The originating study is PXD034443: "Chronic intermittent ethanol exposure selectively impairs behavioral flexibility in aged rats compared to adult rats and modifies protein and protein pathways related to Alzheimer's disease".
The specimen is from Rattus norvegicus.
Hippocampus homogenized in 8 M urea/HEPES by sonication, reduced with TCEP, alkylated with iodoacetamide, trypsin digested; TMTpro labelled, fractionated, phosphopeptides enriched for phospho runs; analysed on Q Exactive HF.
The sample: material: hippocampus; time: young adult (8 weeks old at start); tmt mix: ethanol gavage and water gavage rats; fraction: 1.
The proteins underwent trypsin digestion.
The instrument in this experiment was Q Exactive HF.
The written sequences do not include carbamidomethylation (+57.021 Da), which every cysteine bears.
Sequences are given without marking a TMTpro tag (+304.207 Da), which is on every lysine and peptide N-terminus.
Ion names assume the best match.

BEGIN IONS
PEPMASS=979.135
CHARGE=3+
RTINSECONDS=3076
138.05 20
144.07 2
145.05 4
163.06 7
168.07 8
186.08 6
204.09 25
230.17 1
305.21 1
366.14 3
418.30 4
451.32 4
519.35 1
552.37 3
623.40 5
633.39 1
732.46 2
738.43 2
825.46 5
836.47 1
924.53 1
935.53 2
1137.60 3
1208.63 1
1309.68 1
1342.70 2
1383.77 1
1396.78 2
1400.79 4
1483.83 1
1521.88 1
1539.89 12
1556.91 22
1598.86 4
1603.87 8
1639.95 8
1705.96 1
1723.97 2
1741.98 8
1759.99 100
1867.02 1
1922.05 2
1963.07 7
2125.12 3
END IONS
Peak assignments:
138.05 → HexNAc fragment
144.07 → HexNAc fragment
168.07 → HexNAc-2H2O
186.08 → HexNAc-H2O
204.09 → HexNAc
305.21 → whole tag
366.14 → HexHexNAc
418.30 → b1
451.32 → y1
519.35 → b2
552.37 → y2
623.40 → y3
633.39 → b3
732.46 → b4
738.43 → y4
825.46 → y5
924.53 → y6
1556.91 → Y0
1759.99 → Y1
1963.07 → Y2
2125.12 → Y3
Call: ITN[Glycan:HexNAc2Hex6]VSDATK
Reliability: strong
Alternatives: none found
Elemental formula: C107[13C]14H205N15[15N]4O62; Calculated mass: 2934.3824 Da; Share of listed intensity explained: 74%; Bonds covered: 8 of 8; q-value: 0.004; Residues whose order the peaks leave open: none